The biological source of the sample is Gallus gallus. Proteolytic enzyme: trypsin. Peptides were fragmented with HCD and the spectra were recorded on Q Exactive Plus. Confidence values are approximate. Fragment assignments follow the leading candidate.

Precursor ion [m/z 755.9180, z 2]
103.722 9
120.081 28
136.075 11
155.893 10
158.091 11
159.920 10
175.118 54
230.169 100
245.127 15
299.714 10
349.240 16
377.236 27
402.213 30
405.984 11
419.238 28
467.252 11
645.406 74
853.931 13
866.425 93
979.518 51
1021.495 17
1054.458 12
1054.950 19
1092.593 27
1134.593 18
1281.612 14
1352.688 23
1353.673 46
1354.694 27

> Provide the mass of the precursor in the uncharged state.
1509.821 Da, from (m/z − 1.00728) × 2.

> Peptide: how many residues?
Its length is 10 residues.

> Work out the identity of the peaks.
175.118 -> y1, 419.238 -> y3, 645.406 -> y5, 1134.593 -> y9, 377.236 -> b1, 866.425 -> b5, 1092.593 -> b7, 158.091 -> y1-NH3, 402.213 -> y3-NH3, 349.240 -> a1, 245.127 -> PF internal, 120.081 -> imm F, 230.169 -> tag ion

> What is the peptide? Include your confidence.
(tmt)-FLC(cam)TDLIPFR
Confidence: confident

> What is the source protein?
Caspase 10 (CASP10, A0A8V0ZVC6), residues 30 to 39.

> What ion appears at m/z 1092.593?
Ion: b7. m/z: 1092.593. Corresponds to the first 7 residues (FLCTDLI), charge 1+.

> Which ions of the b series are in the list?
b1, b5 and b7.